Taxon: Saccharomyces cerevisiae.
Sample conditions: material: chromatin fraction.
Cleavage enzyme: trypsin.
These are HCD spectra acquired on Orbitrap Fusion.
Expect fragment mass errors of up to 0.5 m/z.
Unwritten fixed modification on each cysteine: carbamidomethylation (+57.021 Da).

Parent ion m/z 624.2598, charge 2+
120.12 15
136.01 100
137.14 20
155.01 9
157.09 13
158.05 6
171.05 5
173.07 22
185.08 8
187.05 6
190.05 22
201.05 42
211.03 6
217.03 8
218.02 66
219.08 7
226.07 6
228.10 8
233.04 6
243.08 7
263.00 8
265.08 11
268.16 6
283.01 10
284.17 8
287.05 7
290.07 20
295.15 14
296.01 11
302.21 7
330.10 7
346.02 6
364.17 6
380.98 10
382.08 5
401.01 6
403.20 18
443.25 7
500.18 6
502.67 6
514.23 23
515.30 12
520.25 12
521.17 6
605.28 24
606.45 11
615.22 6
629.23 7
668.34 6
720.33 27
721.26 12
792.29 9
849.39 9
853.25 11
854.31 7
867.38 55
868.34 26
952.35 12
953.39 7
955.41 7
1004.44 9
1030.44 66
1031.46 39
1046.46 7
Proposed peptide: GCYFDSDTFK(+8.01) - 0.99
Modified residues: a heavy SILAC label on K10; Chemical formula: C49[13C]6H74N10[15N]2O19S; Intensity explained: 53%; From protein: Probable oxidoreductase AIM17 (AIM17, P23180); Taxon: Saccharomyces cerevisiae
Explained peaks:
imm. Y: 136.01
b2: 218.02
y8: 1030.44
y7: 867.38
y8 isotope: 1031.46
y6: 720.33
y7 isotope: 868.34
y5: 605.28
a2: 190.05
y3: 403.20
imm. F: 120.12
y6 isotope: 721.26
y5 isotope: 606.45
b3: 380.98
y7-H2O: 849.39
y1: 155.01
y2: 302.21